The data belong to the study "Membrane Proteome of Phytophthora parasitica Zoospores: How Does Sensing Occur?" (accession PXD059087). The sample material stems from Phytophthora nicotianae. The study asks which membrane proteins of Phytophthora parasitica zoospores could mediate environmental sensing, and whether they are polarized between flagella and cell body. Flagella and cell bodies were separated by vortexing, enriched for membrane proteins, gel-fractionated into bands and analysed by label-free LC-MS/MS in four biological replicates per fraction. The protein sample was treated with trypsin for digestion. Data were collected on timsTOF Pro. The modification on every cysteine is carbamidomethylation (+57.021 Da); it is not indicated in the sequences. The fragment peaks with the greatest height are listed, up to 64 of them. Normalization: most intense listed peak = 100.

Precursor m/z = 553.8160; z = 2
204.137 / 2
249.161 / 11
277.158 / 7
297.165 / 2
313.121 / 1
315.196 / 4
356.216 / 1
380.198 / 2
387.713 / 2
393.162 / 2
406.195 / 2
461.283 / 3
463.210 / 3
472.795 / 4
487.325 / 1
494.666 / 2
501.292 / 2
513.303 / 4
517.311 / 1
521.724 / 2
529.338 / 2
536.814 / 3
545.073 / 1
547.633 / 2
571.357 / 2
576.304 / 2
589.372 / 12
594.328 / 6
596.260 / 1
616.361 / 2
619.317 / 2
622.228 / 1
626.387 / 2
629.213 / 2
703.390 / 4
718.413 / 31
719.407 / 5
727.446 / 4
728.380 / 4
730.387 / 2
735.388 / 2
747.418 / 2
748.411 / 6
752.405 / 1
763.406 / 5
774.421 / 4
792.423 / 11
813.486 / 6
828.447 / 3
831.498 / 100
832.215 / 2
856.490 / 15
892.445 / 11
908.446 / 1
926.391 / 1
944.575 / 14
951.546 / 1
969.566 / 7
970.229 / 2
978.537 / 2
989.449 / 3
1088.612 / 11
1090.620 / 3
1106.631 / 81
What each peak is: y5 (513.30); y6 (626.39); y7 (727.45); y8 (856.49); y9 (969.57); b3 (380.20); b5 (594.33); b7 (792.42); y9-H2O (951.55); b5-H2O (576.30); b7-H2O (774.42); b7-H2O^2+ (387.71); precursor (1106.63)
Likeliest peptide: HLETLPTPAK
P(correct): 90%
Modified residues: none
Elemental formula: C50H83N13O15
Explained intensity: 32%
Backbone bonds with an ion: 6 of 9
Protein's organism: Phytophthora nicotianae
Stretches of unproven order: P6-T7, P8-K10